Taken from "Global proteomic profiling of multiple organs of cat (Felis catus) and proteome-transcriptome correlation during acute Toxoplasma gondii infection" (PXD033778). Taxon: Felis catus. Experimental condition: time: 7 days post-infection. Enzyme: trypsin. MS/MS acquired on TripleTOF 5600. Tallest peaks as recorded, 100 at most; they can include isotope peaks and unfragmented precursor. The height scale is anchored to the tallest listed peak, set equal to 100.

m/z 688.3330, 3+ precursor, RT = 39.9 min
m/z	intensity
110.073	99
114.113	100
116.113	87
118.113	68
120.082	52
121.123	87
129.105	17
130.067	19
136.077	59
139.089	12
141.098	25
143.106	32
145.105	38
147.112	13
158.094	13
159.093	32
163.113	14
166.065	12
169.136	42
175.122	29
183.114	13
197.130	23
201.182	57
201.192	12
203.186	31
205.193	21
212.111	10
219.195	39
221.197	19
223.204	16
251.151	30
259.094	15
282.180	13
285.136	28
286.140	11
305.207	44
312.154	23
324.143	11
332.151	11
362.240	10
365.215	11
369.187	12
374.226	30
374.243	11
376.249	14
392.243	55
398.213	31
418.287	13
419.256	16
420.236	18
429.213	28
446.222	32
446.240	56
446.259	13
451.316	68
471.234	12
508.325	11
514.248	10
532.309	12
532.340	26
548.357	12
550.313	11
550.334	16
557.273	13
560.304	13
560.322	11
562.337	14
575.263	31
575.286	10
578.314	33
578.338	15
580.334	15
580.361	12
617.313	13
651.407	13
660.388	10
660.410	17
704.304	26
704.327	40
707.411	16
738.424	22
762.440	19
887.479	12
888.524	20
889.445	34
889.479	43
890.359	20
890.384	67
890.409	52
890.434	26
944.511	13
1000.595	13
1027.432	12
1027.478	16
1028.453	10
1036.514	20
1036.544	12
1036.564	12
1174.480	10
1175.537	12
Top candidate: (+304.21)-SWPVDFHWEEPSSR
Confidence: 99%
Modified residues: an iTRAQ 8-plex tag on the N-terminus; Formula: C88[13C]7H131N24[15N]O27; Calculated mass: 2061.9851 Da; Precursor error: -3.9 ppm; Intensity explained: 33%; Bond coverage: 9 of 13; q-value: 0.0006; Protein's organism: Felis catus; Measured neutral mass: 2061.977 Da; Stretches of unproven order: P3-D5, P11-S13
Fragment matches: 175.122 -> y1 +R, 446.240 -> y4 +PSS, 575.286 -> y5 +E, 704.327 -> y6 +E, 890.409 -> y7 +W, 1027.478 -> y8 +H, 514.248 -> y8^2, 392.243 -> b1 +(+304.21)-S, 578.314 -> b2 +W, 889.479 -> b5 +PVD, 1036.544 -> b6 +F, 158.094 -> y1-17, 332.151 -> y3-17, 429.213 -> y4-17, 557.273 -> y5-18, 560.322 -> b2-18, 550.334 -> a2, 110.073 -> H immonium, 159.093 -> W immonium, 114.113 -> reporter ion, 116.113 -> reporter ion, 118.113 -> reporter ion